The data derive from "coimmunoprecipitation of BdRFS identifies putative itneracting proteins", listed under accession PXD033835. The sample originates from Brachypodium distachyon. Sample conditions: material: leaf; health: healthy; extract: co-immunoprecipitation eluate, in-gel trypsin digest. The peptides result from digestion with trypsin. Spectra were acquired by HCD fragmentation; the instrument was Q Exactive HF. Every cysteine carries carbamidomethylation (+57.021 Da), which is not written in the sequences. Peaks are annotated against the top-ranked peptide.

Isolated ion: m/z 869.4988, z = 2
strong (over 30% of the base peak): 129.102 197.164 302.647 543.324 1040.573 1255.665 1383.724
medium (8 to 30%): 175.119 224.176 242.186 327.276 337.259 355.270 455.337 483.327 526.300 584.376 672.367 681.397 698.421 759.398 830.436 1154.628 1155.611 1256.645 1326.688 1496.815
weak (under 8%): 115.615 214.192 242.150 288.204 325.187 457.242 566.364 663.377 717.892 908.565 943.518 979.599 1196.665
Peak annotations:
175.119 → y1
214.192 → a2
224.176 → b2-H2O
242.150 → internal-IGA
242.186 → b2
288.204 → y2
325.187 → internal-NPL
327.276 → a3
337.259 → b3-H2O
355.270 → b3
455.337 → a5
483.327 → b5
526.300 → y5-NH3
543.324 → y5
566.364 → b6-H2O
584.376 → b6
672.367 → y6
681.397 → b7-NH3
698.421 → b7
759.398 → y7
830.436 → y8
908.565 → b9
943.518 → y9
979.599 → b10
1040.573 → y10
1154.628 → y11
1255.665 → y12
1326.688 → y13
1383.724 → y14
1496.815 → y15
Match: KIIGATNPLASEPGTIR, 99%
Calculated monoisotopic mass: 1736.9785 Da
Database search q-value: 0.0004
Taxon: Brachypodium distachyon
Precursor neutral mass: 1736.983 Da
Order not fixed by the main ion series: K1-I2, P13-T15